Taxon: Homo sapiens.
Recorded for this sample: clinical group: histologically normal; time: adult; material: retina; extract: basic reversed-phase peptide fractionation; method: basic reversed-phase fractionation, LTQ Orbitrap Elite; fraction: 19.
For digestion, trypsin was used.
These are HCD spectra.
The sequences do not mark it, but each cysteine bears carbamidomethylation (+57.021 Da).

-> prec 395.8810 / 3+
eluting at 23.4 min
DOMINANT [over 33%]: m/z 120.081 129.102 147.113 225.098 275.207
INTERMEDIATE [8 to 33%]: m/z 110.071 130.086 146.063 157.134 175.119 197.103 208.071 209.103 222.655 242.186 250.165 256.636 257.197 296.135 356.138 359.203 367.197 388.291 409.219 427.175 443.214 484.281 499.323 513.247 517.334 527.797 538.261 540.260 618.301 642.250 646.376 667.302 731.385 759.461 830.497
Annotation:
- immonium H, 110.071
- y(1)-H2O, 129.102
- y(1)-NH3, 130.086
- y(1), 147.113
- SH-CO internal, 197.103
- HA internal, 209.103
- SH internal, 225.098
- IK internal, 242.186
- y(4)-H2O(2+), 250.165
- y(2)-H2O, 257.197
- y(2), 275.207
- SHA internal, 296.135
- b(3), 356.138
- y(3), 388.291
- SHAL internal, 409.219
- b(4), 427.175
- ALEE internal, 443.214
- y(8)(2+), 484.281
- y(4)-H2O, 499.323
- y(4), 517.334
- y(9)(2+), 527.797
- b(5), 540.260
- y(5), 646.376
- y(6), 759.461
- y(7), 830.497
Best candidate: MSHALEEIKK (secure)
Mods: none
Molecular formula: C51H88N14O16S
Error: -1.0 ppm
Intensity explained: 72%
Backbone bonds with an ion: 9 of 9
Observed mass: 1184.621 Da
Order not shown by the fragments: none